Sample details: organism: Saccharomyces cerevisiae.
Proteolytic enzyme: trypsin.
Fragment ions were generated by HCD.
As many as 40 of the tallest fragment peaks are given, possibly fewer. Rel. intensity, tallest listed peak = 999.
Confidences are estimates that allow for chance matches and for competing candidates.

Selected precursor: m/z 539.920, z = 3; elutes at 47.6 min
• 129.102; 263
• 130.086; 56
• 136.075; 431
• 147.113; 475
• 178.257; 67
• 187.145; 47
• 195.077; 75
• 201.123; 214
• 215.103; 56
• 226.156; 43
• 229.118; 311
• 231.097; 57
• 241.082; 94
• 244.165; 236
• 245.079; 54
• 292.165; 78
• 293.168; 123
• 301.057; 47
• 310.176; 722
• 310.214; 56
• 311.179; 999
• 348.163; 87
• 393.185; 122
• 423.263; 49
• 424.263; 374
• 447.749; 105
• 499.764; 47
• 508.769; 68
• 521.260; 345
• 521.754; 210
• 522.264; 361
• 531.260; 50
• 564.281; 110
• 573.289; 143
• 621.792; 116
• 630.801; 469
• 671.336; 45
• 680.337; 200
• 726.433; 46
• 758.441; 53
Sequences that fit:
1. EEVDEEEEEKKPK, almost certain
Mods: none; Chemical formula: C67H108N16O30; Calculated monoisotopic mass: 1616.7417 Da; Explained intensity: 33%; Neutral mass: 1616.738 Da; Peptide ends: one end was not made by the enzyme; Order not shown by the fragments: E8-K11
Marked peaks:
• 129.102; 263 y1-H2O+
• 130.086; 56 y1-NH3+
• 136.075; 431 none
• 147.113; 475 y1+
• 178.257; 67 none
• 187.145; 47 none
• 195.077; 75 none
• 201.123; 214 none
• 215.103; 56 none
• 226.156; 43 y2-H2O+
• 229.118; 311 none
• 231.097; 57 a2+
• 241.082; 94 b2-H2O+
• 244.165; 236 y2+
• 245.079; 54 none
• 292.165; 78 none
• 293.168; 123 none
• 301.057; 47 none
• 310.176; 722 none
• 310.214; 56 none
• 311.179; 999 none
• 348.163; 87 none
• 393.185; 122 none
• 423.263; 49 none
• 424.263; 374 none
• 447.749; 105 none
• 499.764; 47 y8-H2O++
• 508.769; 68 y8++
• 521.260; 345 none
• 521.754; 210 none
• 522.264; 361 none
• 531.260; 50 none
• 564.281; 110 y9-H2O++
• 573.289; 143 y9++
• 621.792; 116 y10-H2O++
• 630.801; 469 y10++
• 671.336; 45 y11-H2O++
• 680.337; 200 y11++
• 726.433; 46 none
• 758.441; 53 y6+